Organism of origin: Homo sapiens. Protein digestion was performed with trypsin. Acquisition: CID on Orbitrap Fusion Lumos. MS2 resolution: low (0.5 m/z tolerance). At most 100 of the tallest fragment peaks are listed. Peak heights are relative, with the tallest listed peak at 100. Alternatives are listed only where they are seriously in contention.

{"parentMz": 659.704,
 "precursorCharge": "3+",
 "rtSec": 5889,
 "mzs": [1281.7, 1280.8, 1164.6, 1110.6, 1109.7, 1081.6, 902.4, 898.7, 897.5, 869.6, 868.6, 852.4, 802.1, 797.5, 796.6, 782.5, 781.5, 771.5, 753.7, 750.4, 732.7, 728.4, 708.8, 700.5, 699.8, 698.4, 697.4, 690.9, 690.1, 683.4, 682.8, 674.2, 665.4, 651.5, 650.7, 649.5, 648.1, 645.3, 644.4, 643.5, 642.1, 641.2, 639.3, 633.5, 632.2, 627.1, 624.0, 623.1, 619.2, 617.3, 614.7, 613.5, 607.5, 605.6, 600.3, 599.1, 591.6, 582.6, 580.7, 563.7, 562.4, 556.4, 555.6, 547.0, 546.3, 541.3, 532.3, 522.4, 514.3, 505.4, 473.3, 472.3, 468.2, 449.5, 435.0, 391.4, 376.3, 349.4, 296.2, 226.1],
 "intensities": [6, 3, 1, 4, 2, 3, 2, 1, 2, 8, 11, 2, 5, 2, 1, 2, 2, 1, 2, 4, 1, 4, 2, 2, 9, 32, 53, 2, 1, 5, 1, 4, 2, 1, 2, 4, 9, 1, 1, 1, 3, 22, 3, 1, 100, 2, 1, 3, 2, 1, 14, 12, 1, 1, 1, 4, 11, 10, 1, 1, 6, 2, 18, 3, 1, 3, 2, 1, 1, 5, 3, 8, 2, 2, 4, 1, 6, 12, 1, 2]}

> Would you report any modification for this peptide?
Yes: a TMT 6/10/11-plex tag on the N-terminus.

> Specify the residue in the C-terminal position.
Arginine, symbol R.

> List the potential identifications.
[TMT6plex]-GVQVPASPDTVPQPSLR (prob. 99%)

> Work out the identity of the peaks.
349.4 y6++
472.3 y4
473.3 y4 isotope
555.6 y10++
582.6 b10-H2O++
591.6 b10++
599.1 y11++
613.5 b4
632.2 b11-H2O++
641.2 b11++
697.4 y6
781.5 b6
802.1 b14++
868.6 b7
869.6 b7 isotope
897.5 y8
898.7 y8 isotope
1109.7 y10
1280.8 b11

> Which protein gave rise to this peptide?
Protein Jade-3 (JADE3, Q92613), residues 79 to 95.

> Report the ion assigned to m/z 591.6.
You are looking at b10++ at m/z 591.6, which corresponds to the first 10 residues (GVQVPASPDT), charge 2+.

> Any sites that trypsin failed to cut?
Missed cleavages: none.

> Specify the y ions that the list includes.
y4, y6, y8, y10 and y11.